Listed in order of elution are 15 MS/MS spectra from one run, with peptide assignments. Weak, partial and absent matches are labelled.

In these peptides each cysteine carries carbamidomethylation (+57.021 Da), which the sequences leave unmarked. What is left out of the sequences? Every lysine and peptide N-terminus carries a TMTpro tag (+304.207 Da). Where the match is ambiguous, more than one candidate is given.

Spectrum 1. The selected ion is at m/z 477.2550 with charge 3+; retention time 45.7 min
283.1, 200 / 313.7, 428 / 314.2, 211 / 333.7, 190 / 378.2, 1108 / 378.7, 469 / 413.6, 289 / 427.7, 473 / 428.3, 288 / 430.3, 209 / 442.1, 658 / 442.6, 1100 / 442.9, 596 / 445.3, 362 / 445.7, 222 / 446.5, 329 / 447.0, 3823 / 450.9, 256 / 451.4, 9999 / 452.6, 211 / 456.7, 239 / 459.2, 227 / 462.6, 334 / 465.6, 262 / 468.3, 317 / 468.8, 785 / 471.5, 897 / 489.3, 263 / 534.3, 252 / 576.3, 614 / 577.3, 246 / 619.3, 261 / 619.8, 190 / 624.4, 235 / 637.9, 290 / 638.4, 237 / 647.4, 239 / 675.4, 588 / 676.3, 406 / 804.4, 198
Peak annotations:
* 576.3 = y5
* 675.4 = y6
* 804.4 = y7
* 378.2 = b4(2+)
* 427.7 = b5(2+)
* 577.3 = y5 13C
Possible identities:
- SPHEVSGAWR [0.90]
Bond coverage: 3 of 9

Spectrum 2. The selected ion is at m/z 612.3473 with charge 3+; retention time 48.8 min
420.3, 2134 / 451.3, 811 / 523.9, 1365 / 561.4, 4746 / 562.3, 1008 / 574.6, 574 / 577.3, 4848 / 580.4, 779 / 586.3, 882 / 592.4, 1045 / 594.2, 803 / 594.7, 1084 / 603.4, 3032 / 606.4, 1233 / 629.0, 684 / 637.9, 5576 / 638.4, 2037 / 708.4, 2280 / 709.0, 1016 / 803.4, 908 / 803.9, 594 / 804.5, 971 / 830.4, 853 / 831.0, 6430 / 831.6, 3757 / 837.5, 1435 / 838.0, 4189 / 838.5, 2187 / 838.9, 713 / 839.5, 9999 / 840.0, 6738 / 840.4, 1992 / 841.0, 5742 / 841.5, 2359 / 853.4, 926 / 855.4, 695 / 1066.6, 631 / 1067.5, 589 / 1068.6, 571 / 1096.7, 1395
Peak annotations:
* 561.4 = y5
* 708.4 = y10(2+)
* 420.3 = b1
* 523.9 = b4(2+)
* 580.4 = b5(2+)
* 637.9 = b6(2+)
* 831.0 = b10(2+)
* 629.0 = b6-H2O(2+)
* 606.4 = prec-H2O(3+)
* 562.3 = y5 13C
Possible identities:
- DKGHLDSLADR [0.99]
Bond coverage: 5 of 10

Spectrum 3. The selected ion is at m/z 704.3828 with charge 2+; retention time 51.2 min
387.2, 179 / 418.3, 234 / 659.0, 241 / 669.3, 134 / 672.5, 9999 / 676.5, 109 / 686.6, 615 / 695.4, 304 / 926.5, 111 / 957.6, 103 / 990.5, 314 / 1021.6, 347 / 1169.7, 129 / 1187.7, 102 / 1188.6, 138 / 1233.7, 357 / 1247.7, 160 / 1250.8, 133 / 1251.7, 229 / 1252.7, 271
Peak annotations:
* 387.2 = y3
* 990.5 = y10
* 418.3 = b1
* 1021.6 = b8
* 1233.7 = b10
* 695.4 = prec-H2O(2+)
Possible identities:
- LGAM(ox)ASAVPDR [0.75]
- IGAM(ox)ASAVPDR [0.15]

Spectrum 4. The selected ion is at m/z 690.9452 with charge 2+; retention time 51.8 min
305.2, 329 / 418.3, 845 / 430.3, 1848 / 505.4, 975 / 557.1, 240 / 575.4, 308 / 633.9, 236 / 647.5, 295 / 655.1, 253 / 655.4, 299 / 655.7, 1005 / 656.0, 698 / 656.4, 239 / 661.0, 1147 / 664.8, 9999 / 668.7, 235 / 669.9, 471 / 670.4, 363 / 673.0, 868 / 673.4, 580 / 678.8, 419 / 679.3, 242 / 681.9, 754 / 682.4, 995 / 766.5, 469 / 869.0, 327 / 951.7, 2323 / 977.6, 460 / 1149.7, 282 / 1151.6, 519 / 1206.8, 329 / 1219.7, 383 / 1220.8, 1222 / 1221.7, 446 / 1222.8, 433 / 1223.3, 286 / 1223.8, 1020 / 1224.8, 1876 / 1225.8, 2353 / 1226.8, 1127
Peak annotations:
* 430.3 = y4
* 977.6 = y6
* 951.7 = b3
* 1149.7 = b5
* 1206.8 = b6
* 681.9 = prec-H2O(2+)
Possible identities:
- VKDVVGR [0.90]
Bond coverage: 4 of 6

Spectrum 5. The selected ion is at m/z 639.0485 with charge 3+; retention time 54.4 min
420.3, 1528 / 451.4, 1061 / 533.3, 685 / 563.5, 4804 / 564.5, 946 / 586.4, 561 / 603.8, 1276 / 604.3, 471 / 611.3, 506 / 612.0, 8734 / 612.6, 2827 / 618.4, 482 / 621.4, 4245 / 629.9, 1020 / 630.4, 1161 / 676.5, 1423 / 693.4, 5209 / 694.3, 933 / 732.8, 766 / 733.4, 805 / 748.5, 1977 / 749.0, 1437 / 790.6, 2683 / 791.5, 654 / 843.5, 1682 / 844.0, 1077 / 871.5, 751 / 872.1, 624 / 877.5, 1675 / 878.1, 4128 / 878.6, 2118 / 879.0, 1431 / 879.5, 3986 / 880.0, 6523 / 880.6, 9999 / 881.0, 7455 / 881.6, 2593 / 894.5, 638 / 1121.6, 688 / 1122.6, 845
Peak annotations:
* 451.4 = y1
* 790.6 = y4
* 748.5 = y8(2+)
* 420.3 = b1
* 563.5 = b5(2+)
* 733.4 = b8(2+)
* 612.0 = b6(2+) or y5(2+)
* 676.5 = b7(2+) or y3-NH3
* 693.4 = b4 or y3
* 791.5 = y4 13C
Possible identities:
- DSADKPELK [0.99]
Bond coverage: 3 of 8

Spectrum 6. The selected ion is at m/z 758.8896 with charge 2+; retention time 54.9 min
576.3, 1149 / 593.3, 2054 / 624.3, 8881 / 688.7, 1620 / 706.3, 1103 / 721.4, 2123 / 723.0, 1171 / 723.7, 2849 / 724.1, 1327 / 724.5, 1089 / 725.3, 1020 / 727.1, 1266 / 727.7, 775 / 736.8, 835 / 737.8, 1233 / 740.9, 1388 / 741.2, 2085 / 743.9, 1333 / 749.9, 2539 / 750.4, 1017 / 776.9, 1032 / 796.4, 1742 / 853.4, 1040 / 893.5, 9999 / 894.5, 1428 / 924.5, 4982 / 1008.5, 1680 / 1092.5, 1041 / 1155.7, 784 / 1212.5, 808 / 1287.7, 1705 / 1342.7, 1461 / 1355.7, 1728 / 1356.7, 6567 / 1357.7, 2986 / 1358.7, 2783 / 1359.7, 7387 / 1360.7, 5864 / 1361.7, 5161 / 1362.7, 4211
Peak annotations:
* 593.3 = y5
* 721.4 = y7
* 893.5 = y9
* 1008.5 = y10
* 1155.7 = y11
* 624.3 = b3
* 796.4 = b5
* 853.4 = b6
* 924.5 = b7
* 1092.5 = b9
* 1342.7 = b11
* 576.3 = y5-NH3
* 749.9 = prec-H2O(2+)
* 894.5 = y9 13C
Possible identities:
- GFDTAGAPASYR [0.99]
Bond coverage: 8 of 11

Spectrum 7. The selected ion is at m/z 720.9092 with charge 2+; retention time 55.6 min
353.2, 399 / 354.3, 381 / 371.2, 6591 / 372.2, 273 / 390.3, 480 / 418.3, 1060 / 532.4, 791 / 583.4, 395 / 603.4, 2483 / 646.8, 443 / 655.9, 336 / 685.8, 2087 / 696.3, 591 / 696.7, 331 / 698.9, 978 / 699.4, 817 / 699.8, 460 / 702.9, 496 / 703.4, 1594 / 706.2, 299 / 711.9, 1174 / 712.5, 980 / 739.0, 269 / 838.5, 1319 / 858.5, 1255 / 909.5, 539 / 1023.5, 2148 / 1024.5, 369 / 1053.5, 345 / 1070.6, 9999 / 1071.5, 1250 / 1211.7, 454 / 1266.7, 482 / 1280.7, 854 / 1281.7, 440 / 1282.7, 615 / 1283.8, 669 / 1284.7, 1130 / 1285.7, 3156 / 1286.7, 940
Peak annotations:
* 371.2 = y3
* 583.4 = y5
* 838.5 = y8
* 909.5 = y9
* 1023.5 = y10
* 418.3 = b1
* 532.4 = b2
* 603.4 = b3
* 858.5 = b6
* 1070.6 = b8
* 1266.7 = b10
* 353.2 = y3-H2O
* 1053.5 = b8-NH3
* 390.3 = a1
* 711.9 = prec-H2O(2+)
* 372.2 = y3 13C
* 1024.5 = y10 13C
* 1071.5 = b8 13C
Possible identities:
- INAPGTPDPVR [0.99]
Bond coverage: 6 of 10

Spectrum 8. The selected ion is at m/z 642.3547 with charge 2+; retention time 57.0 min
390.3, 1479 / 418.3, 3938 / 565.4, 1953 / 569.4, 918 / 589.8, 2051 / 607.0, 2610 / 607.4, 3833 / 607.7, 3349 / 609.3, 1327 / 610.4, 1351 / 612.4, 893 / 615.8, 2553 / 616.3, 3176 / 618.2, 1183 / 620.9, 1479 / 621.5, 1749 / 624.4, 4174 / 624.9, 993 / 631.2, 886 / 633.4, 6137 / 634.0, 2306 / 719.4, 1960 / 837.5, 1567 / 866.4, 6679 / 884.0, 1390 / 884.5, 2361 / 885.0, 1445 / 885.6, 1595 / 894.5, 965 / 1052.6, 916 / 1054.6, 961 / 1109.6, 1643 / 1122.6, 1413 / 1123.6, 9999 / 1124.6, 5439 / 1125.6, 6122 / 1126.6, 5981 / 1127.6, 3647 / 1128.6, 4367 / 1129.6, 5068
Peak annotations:
* 719.4 = y9
* 866.4 = y10
* 418.3 = b1
* 565.4 = b2
* 837.5 = b6
* 894.5 = b7
* 1052.6 = b9
* 1109.6 = b10
* 390.3 = a1 or y4
* 633.4 = prec-H2O(2+)
Possible identities:
- LFGGASGSAGR [0.99]
Bond coverage: 6 of 10

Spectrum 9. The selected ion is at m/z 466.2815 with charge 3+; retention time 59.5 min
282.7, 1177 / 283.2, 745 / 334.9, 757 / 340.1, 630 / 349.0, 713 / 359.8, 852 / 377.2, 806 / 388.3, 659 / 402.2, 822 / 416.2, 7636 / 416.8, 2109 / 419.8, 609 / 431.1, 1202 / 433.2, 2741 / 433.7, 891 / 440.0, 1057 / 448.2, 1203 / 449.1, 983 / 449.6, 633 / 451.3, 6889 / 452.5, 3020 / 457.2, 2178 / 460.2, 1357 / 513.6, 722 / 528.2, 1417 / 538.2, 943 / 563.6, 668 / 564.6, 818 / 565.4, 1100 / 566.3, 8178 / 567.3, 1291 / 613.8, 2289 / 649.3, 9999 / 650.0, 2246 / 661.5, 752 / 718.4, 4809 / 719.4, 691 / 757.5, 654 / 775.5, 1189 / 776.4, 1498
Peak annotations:
* 451.3 = y1
* 564.6 = y2
* 282.7 = y2(2+)
* 340.1 = y4(2+)
* 775.5 = y5
* 388.3 = y5(2+)
* 776.4 = b5
* 661.5 = y4-NH3
Possible identities:
- TESPGGLK [0.90]
Bond coverage: 5 of 7

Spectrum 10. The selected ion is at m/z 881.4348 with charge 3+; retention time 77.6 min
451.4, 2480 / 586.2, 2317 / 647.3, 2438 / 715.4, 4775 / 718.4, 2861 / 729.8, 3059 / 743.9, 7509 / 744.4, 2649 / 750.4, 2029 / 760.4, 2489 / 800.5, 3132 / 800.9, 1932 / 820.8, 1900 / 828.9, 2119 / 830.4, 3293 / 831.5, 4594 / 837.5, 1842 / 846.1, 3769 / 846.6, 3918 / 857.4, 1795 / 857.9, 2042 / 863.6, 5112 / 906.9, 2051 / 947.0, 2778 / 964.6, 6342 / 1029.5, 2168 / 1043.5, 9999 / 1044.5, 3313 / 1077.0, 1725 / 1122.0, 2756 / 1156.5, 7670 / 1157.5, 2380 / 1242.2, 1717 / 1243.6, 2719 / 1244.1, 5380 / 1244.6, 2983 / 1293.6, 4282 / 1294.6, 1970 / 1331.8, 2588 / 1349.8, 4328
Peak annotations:
* 586.2 = y6
* 715.4 = y7
* 830.4 = y8
* 1043.5 = y10
* 1156.5 = y11
* 1293.6 = y12
* 647.3 = y12(2+)
* 718.4 = b4
* 831.5 = b5
* 1349.8 = b10
* 743.9 = b11(2+)
* 800.5 = b12(2+)
* 857.9 = b13(2+)
* 964.6 = b15(2+)
* 1029.5 = b16(2+)
* 1122.0 = b19(2+)
* 1331.8 = b10-H2O
* 1044.5 = y10 13C
* 1157.5 = y11 13C
* 1294.6 = y12 13C
Possible identities:
- WGAVICAESAHINVDEGGAPER [0.90]
Bond coverage: 10 of 21

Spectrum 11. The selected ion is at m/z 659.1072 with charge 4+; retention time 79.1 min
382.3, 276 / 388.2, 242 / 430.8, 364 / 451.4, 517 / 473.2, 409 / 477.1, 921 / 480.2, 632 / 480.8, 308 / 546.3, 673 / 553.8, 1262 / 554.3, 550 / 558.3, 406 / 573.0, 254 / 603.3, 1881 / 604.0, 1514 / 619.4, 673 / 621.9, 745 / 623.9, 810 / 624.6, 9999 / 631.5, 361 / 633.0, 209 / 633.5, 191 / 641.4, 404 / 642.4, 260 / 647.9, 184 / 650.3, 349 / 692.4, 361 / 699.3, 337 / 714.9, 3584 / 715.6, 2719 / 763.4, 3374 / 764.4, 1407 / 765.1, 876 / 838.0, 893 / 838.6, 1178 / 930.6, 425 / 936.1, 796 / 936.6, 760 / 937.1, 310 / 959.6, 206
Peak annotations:
* 451.4 = y1
* 714.9 = y10(2+)
* 477.1 = y10(3+)
* 838.0 = y12(2+)
* 936.1 = y14(2+)
* 624.6 = y14(3+)
* 692.4 = b5
* 763.4 = b6
* 959.6 = b8
* 603.3 = b10(2+)
Possible identities:
- AGDSGAPVFVPIDTEIDGHK [0.90]
Bond coverage: 5 of 19

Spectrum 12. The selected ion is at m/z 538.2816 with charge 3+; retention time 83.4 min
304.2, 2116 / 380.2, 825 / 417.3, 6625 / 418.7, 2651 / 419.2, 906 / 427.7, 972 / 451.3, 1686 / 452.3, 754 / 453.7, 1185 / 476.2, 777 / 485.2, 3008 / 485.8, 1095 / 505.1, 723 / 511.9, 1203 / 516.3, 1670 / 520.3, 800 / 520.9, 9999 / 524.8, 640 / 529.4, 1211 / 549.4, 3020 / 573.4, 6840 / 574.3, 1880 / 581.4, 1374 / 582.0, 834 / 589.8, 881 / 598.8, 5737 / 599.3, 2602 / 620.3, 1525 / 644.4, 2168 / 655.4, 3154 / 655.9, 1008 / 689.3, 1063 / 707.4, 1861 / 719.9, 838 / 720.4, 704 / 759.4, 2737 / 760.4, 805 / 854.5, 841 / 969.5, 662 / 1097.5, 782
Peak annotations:
* 304.2 = y2
* 417.3 = y3
* 516.3 = y4
* 573.4 = y5
* 644.4 = y6
* 759.4 = y7
* 380.2 = y7(2+)
* 453.7 = y8(2+)
* 620.3 = b2
* 707.4 = b3
* 854.5 = b4
* 427.7 = b4(2+)
* 969.5 = b5
* 485.2 = b5(2+)
* 520.9 = b6(2+)
* 1097.5 = b7
* 549.4 = b7(2+)
* 598.8 = b8(2+)
* 655.4 = b9(2+)
* 719.9 = b10(2+)
* 689.3 = b3-H2O
* 476.2 = b5-H2O(2+)
* 511.9 = b6-H2O(2+)
* 589.8 = b8-H2O(2+)
* 574.3 = y5 13C
* 760.4 = y7 13C
Possible identities:
- WESFDAGVLER [0.99]
Bond coverage: 9 of 10

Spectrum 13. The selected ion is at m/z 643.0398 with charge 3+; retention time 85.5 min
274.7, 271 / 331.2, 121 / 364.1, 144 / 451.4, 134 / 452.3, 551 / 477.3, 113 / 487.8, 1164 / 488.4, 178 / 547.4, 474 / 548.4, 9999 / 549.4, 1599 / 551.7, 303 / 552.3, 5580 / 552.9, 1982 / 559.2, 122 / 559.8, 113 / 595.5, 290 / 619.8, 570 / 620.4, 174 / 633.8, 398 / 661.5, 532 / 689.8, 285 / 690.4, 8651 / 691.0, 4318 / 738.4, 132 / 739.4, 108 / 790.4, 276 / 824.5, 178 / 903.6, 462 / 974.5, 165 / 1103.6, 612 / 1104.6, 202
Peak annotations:
* 451.4 = y1
* 548.4 = y2
* 274.7 = y2(2+)
* 661.5 = y3
* 824.5 = y4
* 790.4 = b5
* 903.6 = b6
* 452.3 = b6(2+)
* 974.5 = b7
* 487.8 = b7(2+)
* 1103.6 = b8
* 552.3 = b8(2+)
* 633.8 = b9(2+)
* 690.4 = b10(2+)
* 549.4 = y2 13C
* 1104.6 = b8 13C
Possible identities:
- AEGEVLAEYLPK [0.99]
Bond coverage: 7 of 11

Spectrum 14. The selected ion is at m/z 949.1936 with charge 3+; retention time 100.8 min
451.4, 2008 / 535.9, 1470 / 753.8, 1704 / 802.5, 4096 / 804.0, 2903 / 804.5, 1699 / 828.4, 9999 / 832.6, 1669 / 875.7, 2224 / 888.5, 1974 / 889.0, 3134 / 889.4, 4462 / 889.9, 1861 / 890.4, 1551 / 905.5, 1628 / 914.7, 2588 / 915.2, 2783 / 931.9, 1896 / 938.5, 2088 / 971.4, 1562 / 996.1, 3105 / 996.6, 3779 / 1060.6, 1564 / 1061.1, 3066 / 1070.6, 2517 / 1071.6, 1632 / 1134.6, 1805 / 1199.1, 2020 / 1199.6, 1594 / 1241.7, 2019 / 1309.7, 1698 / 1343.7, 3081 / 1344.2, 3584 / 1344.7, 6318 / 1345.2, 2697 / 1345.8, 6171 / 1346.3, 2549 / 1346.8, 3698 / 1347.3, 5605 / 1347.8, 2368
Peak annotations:
* 451.4 = y1
* 971.4 = y5
* 1070.6 = y6
* 889.4 = y12(2+)
* 888.5 = b10(2+)
* 1060.6 = b13(2+)
* 1071.6 = y6 13C
Possible identities:
- ANFKPYFEGLVDEFEK [0.90]
Bond coverage: 5 of 15

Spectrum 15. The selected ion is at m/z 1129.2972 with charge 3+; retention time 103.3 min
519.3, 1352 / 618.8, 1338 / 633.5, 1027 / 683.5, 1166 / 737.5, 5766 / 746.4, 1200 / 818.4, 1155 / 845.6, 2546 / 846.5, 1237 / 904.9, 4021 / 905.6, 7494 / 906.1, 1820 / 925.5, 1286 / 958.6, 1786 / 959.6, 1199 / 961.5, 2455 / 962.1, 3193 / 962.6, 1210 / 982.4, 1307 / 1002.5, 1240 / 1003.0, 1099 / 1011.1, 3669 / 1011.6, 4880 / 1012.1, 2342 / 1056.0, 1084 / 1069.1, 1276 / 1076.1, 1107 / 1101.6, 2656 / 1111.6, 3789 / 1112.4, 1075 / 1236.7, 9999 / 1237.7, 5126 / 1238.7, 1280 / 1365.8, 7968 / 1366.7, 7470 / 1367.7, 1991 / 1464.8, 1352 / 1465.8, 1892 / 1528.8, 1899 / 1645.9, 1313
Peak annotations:
* 925.5 = y5
* 1236.7 = y8
* 618.8 = y8(2+)
* 1365.8 = y9
* 683.5 = y9(2+)
* 1464.8 = y10
* 633.5 = b3
* 746.4 = b4
* 845.6 = b5
* 958.6 = b6
* 1645.9 = b13
* 904.9 = b14(2+)
* 961.5 = b15(2+)
* 1011.6 = b16(2+)
* 1076.1 = b17(2+)
* 1111.6 = y17-H2O(2+)
* 846.5 = b5 13C
* 959.6 = b6 13C
* 1237.7 = y8 13C
* 1366.7 = y9 13C
Possible identities:
- NTILVLTSNLGSQYLVEPLTSEEEK [0.90]
Bond coverage: 10 of 24

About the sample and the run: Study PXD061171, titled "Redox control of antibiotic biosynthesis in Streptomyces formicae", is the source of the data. organism=Streptomyces formicae. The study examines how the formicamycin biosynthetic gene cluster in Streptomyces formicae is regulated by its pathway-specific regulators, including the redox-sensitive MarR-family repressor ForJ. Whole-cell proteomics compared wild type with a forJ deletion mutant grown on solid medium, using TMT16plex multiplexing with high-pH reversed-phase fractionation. Experimental condition: material: whole-cell biomass; medium: SFM agar; time: 5 days growth. Proteolysis was carried out with trypsin. Instrument and fragmentation method: Orbitrap Eclipse, CID. Expect fragment mass errors of up to 0.5 m/z.